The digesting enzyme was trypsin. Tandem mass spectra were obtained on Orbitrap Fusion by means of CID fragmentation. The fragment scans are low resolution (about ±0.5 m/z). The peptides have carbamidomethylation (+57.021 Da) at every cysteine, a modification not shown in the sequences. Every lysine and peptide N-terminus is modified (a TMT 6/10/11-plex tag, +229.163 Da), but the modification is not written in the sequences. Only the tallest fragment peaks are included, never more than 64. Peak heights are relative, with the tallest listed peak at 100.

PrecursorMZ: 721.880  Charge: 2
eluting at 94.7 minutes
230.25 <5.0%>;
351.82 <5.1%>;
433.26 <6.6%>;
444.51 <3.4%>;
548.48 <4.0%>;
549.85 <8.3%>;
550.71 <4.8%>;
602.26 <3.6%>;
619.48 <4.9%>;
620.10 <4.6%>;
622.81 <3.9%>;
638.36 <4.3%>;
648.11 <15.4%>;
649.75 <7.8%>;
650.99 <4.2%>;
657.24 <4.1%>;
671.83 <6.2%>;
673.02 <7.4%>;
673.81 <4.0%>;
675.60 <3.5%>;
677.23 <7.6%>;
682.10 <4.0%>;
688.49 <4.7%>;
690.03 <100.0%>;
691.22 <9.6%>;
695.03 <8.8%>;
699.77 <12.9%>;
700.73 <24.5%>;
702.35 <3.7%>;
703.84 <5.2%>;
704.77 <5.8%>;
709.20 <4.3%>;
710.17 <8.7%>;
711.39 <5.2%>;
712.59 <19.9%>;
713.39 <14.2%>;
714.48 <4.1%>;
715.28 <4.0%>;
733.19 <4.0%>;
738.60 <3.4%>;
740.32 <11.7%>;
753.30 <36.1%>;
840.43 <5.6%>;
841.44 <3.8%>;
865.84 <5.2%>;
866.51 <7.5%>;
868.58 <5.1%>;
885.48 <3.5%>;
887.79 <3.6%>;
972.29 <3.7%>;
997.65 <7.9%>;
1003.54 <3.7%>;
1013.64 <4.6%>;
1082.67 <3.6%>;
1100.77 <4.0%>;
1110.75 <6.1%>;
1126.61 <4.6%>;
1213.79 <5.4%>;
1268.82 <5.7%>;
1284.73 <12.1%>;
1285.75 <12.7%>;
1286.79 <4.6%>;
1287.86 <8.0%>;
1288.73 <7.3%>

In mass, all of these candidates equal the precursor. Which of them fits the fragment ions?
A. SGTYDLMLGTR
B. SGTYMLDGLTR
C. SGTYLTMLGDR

A (SGTYDLMLGTR). In terms of matched b and y ions, the counts are 8 for A, 4 for B and 3 for C.

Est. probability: 0.99
Ion assignments: y6 (690.03); y10 (1126.61); b4 (638.36); b5 (753.30); b6 (866.51); b7 (997.65); b8 (1110.75); b10 (1268.82); a8 (1082.67); prec-H2O²⁺ (712.59); y6 iso1 (691.22)